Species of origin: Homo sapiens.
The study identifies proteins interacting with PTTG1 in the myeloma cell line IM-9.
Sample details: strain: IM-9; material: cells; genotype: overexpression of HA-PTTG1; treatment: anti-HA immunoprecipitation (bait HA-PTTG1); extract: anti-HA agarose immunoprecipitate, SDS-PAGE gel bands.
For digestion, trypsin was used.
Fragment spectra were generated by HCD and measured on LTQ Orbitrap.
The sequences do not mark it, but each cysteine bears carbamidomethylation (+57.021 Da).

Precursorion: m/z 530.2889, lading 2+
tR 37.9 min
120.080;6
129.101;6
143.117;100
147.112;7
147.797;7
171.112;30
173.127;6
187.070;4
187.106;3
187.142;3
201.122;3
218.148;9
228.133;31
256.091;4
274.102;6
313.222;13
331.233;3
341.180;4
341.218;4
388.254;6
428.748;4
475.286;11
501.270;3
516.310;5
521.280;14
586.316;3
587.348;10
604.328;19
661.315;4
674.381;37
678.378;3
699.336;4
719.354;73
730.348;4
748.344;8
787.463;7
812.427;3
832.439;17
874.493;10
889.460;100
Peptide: GLGLDESGLAK
Confidence: 99%
Modified residues: none
Monoisotopic mass: 1058.5608 Da
Explained intensity: 77%
Cleavages seen: 9 of 10
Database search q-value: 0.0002
From protein: RuvB-like 1 (RUVBL1, Q9Y265)
Taxon: Homo sapiens
Neutral mass: 1058.563 Da
Annotated peaks: y(1)-H2O 129.101; a(2) 143.117; y(1) 147.112; b(2) 171.112; y(2)-NH3 201.122; y(2) 218.148; b(3) 228.133; int(ESG-H2O) 256.091; int(ESG) 274.102; y(3)-H2O 313.222; y(3) 331.233; b(4) 341.218; y(4) 388.254; y(5) 475.286; parent-H2O(2+) 521.280; y(6)-H2O 586.316; y(6) 604.328; y(7) 719.354; y(8) 832.439; y(9) 889.460